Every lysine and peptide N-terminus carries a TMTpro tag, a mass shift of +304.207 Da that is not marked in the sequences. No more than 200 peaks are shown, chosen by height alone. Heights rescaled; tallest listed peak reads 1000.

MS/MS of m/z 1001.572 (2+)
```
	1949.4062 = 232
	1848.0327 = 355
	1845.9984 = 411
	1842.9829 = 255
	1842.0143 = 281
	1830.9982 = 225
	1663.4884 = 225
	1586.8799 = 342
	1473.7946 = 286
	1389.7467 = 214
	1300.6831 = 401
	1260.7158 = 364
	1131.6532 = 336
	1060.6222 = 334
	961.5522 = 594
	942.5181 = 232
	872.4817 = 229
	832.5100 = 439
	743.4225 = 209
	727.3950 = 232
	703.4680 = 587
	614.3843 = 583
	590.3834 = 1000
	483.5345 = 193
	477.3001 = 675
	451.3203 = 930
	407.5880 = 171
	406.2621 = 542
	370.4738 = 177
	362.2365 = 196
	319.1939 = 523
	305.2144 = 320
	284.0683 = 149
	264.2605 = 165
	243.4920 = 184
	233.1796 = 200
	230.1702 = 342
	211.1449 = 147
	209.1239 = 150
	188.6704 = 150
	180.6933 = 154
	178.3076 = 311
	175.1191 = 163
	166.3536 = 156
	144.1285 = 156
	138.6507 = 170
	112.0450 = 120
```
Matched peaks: y1 (451.3203); y2 (614.3843); y3 (743.4225); y5 (942.5181); b1 (406.2621); b2 (477.3001); b3 (590.3834); b4 (703.4680); b5 (832.5100); b6 (961.5522); b7 (1060.6222); b8 (1131.6532); tag ion (305.2144)
Proposed peptide: TALIEEVAQEYK
Confidence: very high, 99%
PTMs: only the fixed ones | Molecular formula: C78[13C]14H150N16[15N]4O28 | Explained intensity: 46% | Backbone bonds with an ion: 11 of 11 | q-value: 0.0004 | Neutral mass: 2001.129 Da | Order not fixed by the main ion series: none

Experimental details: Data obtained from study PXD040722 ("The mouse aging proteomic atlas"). Sample origin: Mus musculus. Sample conditions: strain: C57BL/6J; genotype: wild type; mixed in run: ages 6, 15, 24 and 30 months. Proteolysis was carried out with trypsin. What were the spectra measured on? Orbitrap Fusion Lumos.